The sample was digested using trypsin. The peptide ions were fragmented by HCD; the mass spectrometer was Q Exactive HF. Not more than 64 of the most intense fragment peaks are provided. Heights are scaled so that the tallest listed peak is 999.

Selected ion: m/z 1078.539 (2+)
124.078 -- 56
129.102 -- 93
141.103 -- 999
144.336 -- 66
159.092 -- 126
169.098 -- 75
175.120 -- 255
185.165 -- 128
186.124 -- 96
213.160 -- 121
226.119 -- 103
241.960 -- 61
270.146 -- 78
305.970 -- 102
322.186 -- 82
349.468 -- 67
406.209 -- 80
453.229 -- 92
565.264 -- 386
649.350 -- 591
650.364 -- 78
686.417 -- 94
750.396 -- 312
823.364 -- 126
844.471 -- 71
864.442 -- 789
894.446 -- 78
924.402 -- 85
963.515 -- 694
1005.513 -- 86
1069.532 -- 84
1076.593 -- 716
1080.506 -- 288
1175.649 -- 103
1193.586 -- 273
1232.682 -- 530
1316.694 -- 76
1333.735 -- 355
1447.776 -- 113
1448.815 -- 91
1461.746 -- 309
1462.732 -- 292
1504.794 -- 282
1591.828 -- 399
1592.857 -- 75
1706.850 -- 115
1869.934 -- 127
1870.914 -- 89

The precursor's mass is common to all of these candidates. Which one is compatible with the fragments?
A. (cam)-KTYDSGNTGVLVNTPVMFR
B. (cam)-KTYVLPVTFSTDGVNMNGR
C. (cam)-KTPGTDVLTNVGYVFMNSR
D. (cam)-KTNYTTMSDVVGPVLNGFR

Chosen: A ((cam)-KTYDSGNTGVLVNTPVMFR). Matching b and y ions: 22 for A, 4 for B, 4 for C and 4 for D.

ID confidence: probable, 90%
Peak assignments: 175.120 (y1+) | 322.186 (y2+) | 453.229 (y3+) | 649.350 (y5+) | 750.396 (y6+) | 864.442 (y7+) | 963.515 (y8+) | 1076.593 (y9+) | 1175.649 (y10+) | 1232.682 (y11+) | 1333.735 (y12+) | 1447.776 (y13+) | 1504.794 (y14+) | 1591.828 (y15+) | 1706.850 (y16+) | 1869.934 (y17+) | 186.124 (b1+) | 565.264 (b4+) | 823.364 (b7+) | 924.402 (b8+) | 1080.506 (b10+) | 1193.586 (b11+) | 1316.694 (y12-NH3+) | 270.146 (b2-NH3+) | 1069.532 (precursor-H2O++) | 185.165 (VL-CO internal) | 213.160 (VL internal)